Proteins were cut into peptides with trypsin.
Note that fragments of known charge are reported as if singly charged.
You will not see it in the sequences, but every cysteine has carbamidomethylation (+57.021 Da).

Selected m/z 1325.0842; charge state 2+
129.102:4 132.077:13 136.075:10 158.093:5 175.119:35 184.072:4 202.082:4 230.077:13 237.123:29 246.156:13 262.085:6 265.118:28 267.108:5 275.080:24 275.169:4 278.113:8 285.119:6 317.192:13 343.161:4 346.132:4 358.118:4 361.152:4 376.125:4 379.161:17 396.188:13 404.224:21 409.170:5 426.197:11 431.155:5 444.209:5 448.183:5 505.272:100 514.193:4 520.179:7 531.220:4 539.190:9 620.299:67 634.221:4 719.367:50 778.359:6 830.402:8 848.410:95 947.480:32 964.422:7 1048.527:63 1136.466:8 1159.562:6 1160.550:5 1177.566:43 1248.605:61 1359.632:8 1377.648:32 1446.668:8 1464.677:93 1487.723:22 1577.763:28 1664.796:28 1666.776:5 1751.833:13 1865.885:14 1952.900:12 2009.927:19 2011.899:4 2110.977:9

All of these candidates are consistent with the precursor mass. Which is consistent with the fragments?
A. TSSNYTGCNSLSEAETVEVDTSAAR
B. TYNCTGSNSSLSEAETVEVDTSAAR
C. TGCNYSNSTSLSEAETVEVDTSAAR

(B)

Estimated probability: 99%
Labelled peaks:
m/z 175.119: y1
m/z 246.156: y2
m/z 317.192: y3
m/z 404.224: y4
m/z 505.272: y5
m/z 620.299: y6
m/z 719.367: y7
m/z 848.410: y8
m/z 947.480: y9
m/z 1048.527: y10
m/z 1177.566: y11
m/z 1248.605: y12
m/z 1377.648: y13
m/z 1464.677: y14
m/z 1577.763: y15
m/z 1664.796: y16
m/z 1751.833: y17
m/z 1865.885: y18
m/z 1952.900: y19
m/z 2009.927: y20
m/z 2110.977: y21
m/z 265.118: b2
m/z 379.161: b3
m/z 539.190: b4
m/z 158.093: y1-NH3
m/z 830.402: y8-H2O
m/z 1159.562: y11-H2O
m/z 1160.550: y11-NH3
m/z 1359.632: y13-H2O
m/z 1446.668: y14-H2O
m/z 361.152: b3-H2O
m/z 237.123: a2
m/z 184.072: SN-H2O internal
m/z 202.082: SN internal
m/z 262.085: CT internal
m/z 275.080: NC internal
m/z 278.113: YN internal
m/z 346.132: GSNS internal
m/z 358.118: NCT-H2O internal
m/z 376.125: NCT internal
m/z 136.075: imm Y